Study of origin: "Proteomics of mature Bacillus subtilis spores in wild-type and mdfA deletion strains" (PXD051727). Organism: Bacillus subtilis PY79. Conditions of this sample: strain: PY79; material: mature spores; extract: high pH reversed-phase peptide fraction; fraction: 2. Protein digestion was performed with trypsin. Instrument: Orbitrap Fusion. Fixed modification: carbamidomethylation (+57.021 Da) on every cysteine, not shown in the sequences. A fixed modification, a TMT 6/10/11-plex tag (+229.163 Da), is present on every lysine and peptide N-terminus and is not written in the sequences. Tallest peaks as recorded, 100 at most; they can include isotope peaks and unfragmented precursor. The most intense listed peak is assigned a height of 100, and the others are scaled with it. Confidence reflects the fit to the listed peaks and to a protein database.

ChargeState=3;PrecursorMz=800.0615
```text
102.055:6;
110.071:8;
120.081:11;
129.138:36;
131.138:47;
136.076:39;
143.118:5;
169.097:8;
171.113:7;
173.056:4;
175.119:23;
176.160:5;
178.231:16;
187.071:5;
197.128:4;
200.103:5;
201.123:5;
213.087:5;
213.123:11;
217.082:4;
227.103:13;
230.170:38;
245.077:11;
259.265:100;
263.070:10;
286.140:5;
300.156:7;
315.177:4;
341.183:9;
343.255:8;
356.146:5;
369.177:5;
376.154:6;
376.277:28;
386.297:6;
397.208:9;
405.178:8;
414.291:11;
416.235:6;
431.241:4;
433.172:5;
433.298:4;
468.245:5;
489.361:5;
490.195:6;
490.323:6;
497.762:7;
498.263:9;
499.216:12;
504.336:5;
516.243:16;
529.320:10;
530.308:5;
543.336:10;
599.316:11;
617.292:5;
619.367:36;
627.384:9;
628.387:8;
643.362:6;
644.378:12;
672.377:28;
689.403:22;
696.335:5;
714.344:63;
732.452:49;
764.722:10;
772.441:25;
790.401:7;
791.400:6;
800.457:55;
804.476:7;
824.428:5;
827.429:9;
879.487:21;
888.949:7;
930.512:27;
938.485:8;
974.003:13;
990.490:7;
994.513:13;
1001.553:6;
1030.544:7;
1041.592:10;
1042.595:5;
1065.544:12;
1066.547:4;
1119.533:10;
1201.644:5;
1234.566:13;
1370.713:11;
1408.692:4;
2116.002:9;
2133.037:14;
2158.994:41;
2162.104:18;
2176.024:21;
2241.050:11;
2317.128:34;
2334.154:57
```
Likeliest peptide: IFELM(ox)DAVDEYIPTPERD
Posterior probability: 99%
Lower-ranked matches: none
Precursor error: +0.6 ppm; Matched intensity: 36%; Backbone bonds with an ion: 14 of 17; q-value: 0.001
Peak labels: E immonium (102.055) | F immonium (120.081) | reporter (129.138) | reporter (131.138) | Y immonium (136.076) | intact tag (230.170) | int(DAV) (286.140) | b1 (343.255) | int(LM(ox)D) (376.154) | b2 (490.323) | y4-17 (499.216) | y4 (516.243) | y5 (617.292) | b3 (619.367) | y6-18 (696.335) | y6 (714.344) | b4 (732.452) | y7 (827.429) | b5 (879.487) | b6-64 (930.512) | y8 (990.490) | b6 (994.513) | b7-64 (1001.553) | b7 (1065.544) | b7 iso1 (1066.547) | y9 (1119.533) | y10 (1234.566) | b10 (1408.692)